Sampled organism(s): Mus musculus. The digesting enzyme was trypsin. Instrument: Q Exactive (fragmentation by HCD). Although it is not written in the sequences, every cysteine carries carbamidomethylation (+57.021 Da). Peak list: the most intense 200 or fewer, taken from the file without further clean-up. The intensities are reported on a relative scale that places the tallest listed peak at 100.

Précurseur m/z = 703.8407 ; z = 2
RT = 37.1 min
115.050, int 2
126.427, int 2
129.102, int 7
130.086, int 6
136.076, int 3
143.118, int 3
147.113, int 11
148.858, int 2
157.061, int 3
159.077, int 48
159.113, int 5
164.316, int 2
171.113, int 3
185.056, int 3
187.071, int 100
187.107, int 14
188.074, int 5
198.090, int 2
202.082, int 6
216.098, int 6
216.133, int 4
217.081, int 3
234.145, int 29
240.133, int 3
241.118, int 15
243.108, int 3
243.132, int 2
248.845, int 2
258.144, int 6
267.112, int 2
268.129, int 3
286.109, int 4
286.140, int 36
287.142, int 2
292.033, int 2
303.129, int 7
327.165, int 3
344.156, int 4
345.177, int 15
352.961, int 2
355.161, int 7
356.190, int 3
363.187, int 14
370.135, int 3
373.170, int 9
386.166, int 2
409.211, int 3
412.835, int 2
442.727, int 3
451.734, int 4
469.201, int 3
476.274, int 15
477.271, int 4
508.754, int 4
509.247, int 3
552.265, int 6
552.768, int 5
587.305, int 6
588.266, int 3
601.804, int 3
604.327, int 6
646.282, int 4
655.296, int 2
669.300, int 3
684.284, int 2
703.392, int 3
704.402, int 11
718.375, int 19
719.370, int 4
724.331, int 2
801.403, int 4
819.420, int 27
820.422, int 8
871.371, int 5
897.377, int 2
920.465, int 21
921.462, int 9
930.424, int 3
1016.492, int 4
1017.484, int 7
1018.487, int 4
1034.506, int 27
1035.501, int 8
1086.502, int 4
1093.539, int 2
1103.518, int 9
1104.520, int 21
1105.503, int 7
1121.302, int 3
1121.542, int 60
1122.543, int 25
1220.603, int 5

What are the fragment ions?
147.113 y1 | 234.145 y2 | 363.187 y3 | 476.274 y4 | 604.327 y5 | 718.375 y6 | 819.420 y7 | 920.465 y8 | 1034.506 y9 | 1121.542 y10 | 1220.603 y11 | 187.071 b2 | 286.140 b3 | 373.170 b4 | 588.266 b6 | 129.102 y1-H2O | 130.086 y1-NH3 | 216.133 y2-H2O | 345.177 y3-H2O | 587.305 y5-NH3 | 801.403 y7-H2O | 451.734 y8-H2O++ | 1016.492 y9-H2O | 1017.484 y9-NH3 | 508.754 y9-H2O++ | 509.247 y9-NH3++ | 1103.518 y10-H2O | 1104.520 y10-NH3 | 552.265 y10-H2O++ | 601.804 y11-H2O++ | 268.129 b3-H2O | 355.161 b4-H2O | 469.201 b5-H2O | 159.077 a2 | 258.144 a3 | 143.118 int. AV-CO | 159.113 int. VS-CO | 171.113 int. AV | 187.107 int. VS | 202.082 int. SN | 216.098 int. NT | 217.081 int. ES | 243.108 int. NQ | 243.132 int. LE | 303.129 int. SNT | 344.156 int. TNQ | 356.190 int. NQL | 188.074 b2 isotope | 287.142 b3 isotope | 552.768 y10-H2O++ isotope | 820.422 y7 isotope | 921.462 y8 isotope | 1018.487 y9-NH3 isotope | 1035.501 y9 isotope | 1122.543 y10 isotope

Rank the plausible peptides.
DAVSNTTNQLESK
Estimated confidence: 99%
Competing matches: n/a

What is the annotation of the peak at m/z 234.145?
Ion: y2. m/z: 234.145. Corresponds to the last 2 residues (SK), charge 1+.

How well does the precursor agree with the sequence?
Expected m/z 703.8415; deviation -1.2 ppm.

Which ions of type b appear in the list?
b2, b3, b4 and b6.

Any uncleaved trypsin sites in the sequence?
No.